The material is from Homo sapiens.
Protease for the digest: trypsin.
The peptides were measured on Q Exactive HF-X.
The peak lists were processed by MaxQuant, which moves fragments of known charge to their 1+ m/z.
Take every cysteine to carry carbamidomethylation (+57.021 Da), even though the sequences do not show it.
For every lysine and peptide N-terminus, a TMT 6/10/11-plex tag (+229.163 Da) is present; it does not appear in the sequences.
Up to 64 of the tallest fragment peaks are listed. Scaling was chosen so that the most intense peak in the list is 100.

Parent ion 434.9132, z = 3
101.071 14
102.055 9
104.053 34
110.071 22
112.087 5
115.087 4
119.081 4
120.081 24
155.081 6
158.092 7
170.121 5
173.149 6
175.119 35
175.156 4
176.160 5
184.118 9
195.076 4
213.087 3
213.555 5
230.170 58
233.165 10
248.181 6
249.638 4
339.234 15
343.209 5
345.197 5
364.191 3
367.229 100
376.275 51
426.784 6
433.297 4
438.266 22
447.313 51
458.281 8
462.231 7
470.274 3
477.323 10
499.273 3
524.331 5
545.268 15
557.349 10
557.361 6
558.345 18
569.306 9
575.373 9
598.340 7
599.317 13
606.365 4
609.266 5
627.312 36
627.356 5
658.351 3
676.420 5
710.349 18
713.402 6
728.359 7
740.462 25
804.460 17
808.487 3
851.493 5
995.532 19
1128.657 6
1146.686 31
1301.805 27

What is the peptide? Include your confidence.
#1 HMETQAK - confident

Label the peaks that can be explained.
101.07 → Q immonium
102.06 → E immonium
104.05 → M immonium
110.07 → H immonium
184.12 → b1++
230.17 → tag ion
249.64 → b2++
339.23 → a1+
367.23 → b1+
376.28 → y1+
447.31 → y2+
470.27 → a2+
557.36 → y3-H2O+
558.35 → y3-NH3+
575.37 → y3+
599.32 → a3+
627.31 → b3+
676.42 → y4+
710.35 → b4-H2O+
728.36 → b4+